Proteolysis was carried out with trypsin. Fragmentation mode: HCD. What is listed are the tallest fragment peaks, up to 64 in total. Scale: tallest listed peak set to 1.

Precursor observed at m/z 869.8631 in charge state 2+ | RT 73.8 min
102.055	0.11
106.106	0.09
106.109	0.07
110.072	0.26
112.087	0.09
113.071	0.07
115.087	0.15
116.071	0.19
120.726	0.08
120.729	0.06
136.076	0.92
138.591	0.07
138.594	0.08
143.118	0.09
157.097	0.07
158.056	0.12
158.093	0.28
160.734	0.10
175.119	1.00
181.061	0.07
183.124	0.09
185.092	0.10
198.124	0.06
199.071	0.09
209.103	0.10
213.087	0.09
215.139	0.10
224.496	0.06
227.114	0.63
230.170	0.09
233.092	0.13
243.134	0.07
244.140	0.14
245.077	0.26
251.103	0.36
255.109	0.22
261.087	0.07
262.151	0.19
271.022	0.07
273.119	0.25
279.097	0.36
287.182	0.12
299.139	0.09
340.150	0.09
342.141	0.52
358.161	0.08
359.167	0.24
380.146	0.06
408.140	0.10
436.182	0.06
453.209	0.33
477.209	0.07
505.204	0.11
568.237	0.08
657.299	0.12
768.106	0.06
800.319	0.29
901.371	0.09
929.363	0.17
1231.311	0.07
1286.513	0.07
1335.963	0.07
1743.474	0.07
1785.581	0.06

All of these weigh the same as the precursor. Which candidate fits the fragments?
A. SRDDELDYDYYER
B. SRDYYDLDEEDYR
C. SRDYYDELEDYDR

C, peptide SRDYYDELEDYDR. Matching b and y ions: 3 for A, 6 for B and 8 for C.

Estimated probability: 99%
Interpreted peaks:
- 175.119: y1 +R
- 453.209: y3 +YD
- 568.237: y4 +D
- 244.140: b2 +SR
- 359.167: b3 +D
- 800.319: b6 +YYD
- 929.363: b7 +E
- 1286.513: b10 +LED
- 158.093: y1-NH3
- 273.119: y2-NH3
- 436.182: y3-NH3
- 227.114: b2-NH3
- 342.141: b3-NH3
- 505.204: b4-NH3
- 901.371: a7
- 215.139: EL-CO internal
- 243.134: EL internal
- 245.077: DE internal
- 251.103: DY-CO internal
- 279.097: DY internal
- 340.150: DEL-H2O internal
- 358.161: DEL internal
- 408.140: YDE internal
- 102.055: imm(E)
- 112.087: imm(R-NH3)
- 136.076: imm(Y)